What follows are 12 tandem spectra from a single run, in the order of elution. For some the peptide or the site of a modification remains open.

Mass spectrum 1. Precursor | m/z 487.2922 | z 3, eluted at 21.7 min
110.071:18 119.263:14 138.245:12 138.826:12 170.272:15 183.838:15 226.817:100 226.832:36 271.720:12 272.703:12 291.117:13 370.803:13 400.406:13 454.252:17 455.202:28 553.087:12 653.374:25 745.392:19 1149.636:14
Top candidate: none found

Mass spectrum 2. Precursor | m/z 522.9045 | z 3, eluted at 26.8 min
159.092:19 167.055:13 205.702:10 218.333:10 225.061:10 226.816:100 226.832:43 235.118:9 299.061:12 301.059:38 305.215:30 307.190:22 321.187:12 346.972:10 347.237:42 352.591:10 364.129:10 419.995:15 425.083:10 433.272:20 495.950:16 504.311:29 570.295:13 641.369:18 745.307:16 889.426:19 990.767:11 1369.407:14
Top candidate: not identified

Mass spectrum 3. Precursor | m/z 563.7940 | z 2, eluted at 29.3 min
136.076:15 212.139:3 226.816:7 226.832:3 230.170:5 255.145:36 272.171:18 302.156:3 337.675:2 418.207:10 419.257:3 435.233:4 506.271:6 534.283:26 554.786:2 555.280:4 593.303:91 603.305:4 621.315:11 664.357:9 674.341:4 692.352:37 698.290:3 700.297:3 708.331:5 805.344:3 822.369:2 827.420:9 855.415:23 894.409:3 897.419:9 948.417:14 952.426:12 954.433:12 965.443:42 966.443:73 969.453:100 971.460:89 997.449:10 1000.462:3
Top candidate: [TMTpro]-NDSAYPR
Confidence in the match: 90%
Lower-ranked matches: none
Modified residues: a TMTpro tag on the N-terminus | Organism: Bdellovibrio bacteriovorus
Annotation: 136.08 immonium Y, 255.15 y2-NH3+, 272.17 y2+, 418.21 y3-NH3+, 419.26 b1+, 435.23 y3+, 506.27 y4+, 534.28 b2+, 554.79 parent-H2O++, 555.28 parent-NH3++, 593.30 y5+, 603.31 b3-H2O+, 621.32 b3+, 664.36 a4+, 674.34 b4-H2O+, 692.35 b4+, 708.33 y6+, 827.42 a5+, 855.42 b5+

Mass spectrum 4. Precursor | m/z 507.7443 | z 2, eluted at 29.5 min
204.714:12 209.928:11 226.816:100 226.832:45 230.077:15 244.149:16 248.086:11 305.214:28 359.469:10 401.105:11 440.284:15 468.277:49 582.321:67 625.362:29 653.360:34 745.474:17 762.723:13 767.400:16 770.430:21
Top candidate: no reliable match

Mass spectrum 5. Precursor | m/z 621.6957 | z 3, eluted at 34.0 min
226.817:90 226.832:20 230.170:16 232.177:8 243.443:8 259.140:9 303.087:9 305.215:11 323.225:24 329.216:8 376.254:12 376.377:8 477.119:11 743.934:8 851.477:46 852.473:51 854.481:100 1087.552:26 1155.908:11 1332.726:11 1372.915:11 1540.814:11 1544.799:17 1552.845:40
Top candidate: no peptide assigned

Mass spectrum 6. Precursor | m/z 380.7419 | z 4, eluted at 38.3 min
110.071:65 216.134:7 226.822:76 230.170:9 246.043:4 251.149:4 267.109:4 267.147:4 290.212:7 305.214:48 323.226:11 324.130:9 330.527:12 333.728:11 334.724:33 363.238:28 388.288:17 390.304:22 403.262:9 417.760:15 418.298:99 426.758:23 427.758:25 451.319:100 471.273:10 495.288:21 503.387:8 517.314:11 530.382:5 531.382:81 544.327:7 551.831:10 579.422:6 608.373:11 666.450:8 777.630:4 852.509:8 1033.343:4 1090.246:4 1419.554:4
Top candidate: [TMTpro]-IHLSNISK[TMTpro]
Confidence in the match: 20%
Lower-ranked matches: [TMTpro]-ILHSNISK[TMTpro] (5%)
Annotation, assuming the first: 110.07 immonium H, 251.15 internal HL, 305.21 tag ion, 334.72 b3++, 390.30 a1+, 418.30 b1+, 426.76 y5++, 451.32 y1+, 551.83 y7++, 852.51 y5+

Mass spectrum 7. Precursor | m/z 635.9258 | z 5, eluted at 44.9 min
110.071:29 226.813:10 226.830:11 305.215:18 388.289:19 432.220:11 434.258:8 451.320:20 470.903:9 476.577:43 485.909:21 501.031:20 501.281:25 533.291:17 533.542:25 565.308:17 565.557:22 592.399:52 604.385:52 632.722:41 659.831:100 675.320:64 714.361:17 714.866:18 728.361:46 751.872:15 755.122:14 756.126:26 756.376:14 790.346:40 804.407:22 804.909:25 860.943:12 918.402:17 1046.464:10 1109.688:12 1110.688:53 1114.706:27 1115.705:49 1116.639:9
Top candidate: no peptide assigned

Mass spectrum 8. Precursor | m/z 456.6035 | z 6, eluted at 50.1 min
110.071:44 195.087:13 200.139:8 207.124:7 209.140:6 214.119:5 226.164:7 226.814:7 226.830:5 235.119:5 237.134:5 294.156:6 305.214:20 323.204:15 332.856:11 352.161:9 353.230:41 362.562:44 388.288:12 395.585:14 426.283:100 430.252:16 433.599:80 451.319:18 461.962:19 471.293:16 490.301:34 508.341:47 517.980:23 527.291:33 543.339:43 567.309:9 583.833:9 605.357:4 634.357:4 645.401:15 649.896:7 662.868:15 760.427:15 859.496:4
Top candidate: unassigned

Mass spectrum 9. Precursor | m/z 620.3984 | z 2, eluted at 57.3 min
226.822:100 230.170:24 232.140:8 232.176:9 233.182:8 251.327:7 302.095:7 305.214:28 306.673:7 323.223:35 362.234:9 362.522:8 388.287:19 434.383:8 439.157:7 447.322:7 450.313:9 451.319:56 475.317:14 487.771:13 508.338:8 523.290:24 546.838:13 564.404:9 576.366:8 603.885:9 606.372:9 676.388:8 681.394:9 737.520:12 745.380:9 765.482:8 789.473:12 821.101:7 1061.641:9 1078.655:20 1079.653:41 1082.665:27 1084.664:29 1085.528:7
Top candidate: unknown

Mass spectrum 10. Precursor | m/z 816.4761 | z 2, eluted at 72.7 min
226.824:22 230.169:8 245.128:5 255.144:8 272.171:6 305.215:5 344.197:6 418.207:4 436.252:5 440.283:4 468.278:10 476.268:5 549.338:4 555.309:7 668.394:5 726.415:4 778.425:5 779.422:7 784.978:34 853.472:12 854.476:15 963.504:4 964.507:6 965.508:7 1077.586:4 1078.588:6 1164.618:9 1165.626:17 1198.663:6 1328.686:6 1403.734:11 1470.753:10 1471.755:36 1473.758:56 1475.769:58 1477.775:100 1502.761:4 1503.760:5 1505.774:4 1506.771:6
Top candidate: not identified

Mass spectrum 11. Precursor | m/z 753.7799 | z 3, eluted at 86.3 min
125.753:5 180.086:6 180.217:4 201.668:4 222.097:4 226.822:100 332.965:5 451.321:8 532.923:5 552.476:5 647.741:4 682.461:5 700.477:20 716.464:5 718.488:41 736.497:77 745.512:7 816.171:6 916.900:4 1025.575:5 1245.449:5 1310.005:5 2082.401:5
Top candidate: unidentified

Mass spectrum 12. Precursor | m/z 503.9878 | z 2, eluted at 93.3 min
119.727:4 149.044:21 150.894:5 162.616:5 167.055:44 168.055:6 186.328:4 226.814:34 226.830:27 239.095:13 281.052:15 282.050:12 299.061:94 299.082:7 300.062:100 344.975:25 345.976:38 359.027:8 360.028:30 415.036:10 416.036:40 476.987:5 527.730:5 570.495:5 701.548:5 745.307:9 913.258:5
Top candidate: no reliable match

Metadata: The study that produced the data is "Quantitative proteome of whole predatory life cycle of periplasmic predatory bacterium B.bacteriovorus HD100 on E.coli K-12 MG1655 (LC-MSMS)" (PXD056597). The sample was obtained from Bdellovibrio bacteriovorus HD100. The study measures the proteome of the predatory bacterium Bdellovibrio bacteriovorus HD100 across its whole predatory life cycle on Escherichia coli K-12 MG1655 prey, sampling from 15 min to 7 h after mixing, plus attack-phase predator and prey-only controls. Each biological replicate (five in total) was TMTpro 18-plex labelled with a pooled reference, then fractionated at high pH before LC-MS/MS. Experimental condition: strain: HD100 and K-12 MG1655; material: cell pellet; genotype: wild type; medium: Ca/HEPES buffer. Cleavage enzyme: trypsin. The instrument was Orbitrap Fusion Lumos.